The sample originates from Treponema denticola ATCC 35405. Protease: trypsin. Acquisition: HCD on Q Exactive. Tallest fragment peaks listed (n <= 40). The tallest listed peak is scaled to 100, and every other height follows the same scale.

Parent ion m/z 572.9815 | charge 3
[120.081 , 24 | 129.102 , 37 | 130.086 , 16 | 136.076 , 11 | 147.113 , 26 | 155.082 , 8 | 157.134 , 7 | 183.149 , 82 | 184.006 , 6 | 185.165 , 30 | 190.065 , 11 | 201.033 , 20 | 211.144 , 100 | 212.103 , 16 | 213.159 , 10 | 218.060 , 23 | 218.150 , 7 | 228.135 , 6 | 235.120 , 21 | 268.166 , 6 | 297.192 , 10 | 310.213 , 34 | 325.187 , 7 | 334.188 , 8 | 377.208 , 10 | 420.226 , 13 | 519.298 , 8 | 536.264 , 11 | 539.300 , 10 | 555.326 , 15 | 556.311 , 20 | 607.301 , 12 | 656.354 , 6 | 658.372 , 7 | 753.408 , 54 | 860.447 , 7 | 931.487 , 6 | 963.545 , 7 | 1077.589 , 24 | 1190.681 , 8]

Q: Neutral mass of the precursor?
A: Mass (neutral) 1715.923 Da, computed as (m/z − 1.00728) × 3.

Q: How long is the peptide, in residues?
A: A total of 17 residues.

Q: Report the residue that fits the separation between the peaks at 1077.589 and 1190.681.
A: The difference is 113.092, which corresponds to leucine or isoleucine (L/I), residue mass 113.084.

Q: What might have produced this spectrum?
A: GC(+57.02)PLVIGGPLPHVMAAK, 99%

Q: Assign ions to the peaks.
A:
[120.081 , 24 none | 129.102 , 37 y1-H2O | 130.086 , 16 y1-NH3 | 136.076 , 11 none | 147.113 , 26 y1 | 155.082 , 8 none | 157.134 , 7 none | 183.149 , 82 none | 184.006 , 6 none | 185.165 , 30 none | 190.065 , 11 a2 | 201.033 , 20 none | 211.144 , 100 none | 212.103 , 16 int. GGP | 213.159 , 10 none | 218.060 , 23 b2 | 218.150 , 7 y2 | 228.135 , 6 int. IGG | 235.120 , 21 none | 268.166 , 6 int. GPL | 297.192 , 10 none | 310.213 , 34 int. PLV | 325.187 , 7 int. IGGP | 334.188 , 8 int. PHV | 377.208 , 10 y7^2 | 420.226 , 13 y4 | 519.298 , 8 y5 | 536.264 , 11 int. PHVMA | 539.300 , 10 y11^2 | 555.326 , 15 none | 556.311 , 20 none | 607.301 , 12 int. PHVMAA | 656.354 , 6 y6 | 658.372 , 7 none | 753.408 , 54 y7 | 860.447 , 7 none | 931.487 , 6 none | 963.545 , 7 y9 | 1077.589 , 24 y11 | 1190.681 , 8 y12]

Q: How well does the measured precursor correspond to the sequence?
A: We calculate m/z 572.9811, so the error is +0.7 ppm.

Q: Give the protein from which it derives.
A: Serine hydroxymethyltransferase (glyA, Q73JA7), residues 317 to 333.